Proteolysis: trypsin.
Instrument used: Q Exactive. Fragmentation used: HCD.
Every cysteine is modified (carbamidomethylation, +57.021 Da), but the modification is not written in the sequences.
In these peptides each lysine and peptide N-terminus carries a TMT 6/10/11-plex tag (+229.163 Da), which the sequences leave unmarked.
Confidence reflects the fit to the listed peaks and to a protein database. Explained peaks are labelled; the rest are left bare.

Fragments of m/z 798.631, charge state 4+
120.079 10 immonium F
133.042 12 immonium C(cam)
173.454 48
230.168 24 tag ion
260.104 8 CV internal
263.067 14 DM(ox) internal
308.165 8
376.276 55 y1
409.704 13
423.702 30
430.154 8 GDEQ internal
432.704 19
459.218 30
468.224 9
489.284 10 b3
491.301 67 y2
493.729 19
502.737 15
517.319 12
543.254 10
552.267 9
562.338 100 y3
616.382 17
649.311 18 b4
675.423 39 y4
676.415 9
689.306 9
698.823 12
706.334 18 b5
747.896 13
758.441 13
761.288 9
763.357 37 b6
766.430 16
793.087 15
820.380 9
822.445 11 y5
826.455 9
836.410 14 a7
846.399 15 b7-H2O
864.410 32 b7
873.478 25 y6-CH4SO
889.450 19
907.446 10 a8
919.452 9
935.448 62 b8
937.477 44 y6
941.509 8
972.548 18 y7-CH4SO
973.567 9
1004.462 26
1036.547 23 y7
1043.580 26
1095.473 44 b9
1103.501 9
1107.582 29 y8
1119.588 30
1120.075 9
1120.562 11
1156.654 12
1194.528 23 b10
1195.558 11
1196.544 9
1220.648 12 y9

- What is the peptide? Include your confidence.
  TASCGGTACVNSFGDEQLAVDM(ox)LADK
Reliability: 99%

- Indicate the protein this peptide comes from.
  Sedoheptulose-1,7-bisphosphatase, chloroplastic (At3g55800, P46283), residues 113 to 138 (not unique: other genes encoding it, 1).

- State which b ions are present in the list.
  b3, b4, b5, b6, b7, b8, b9 and b10.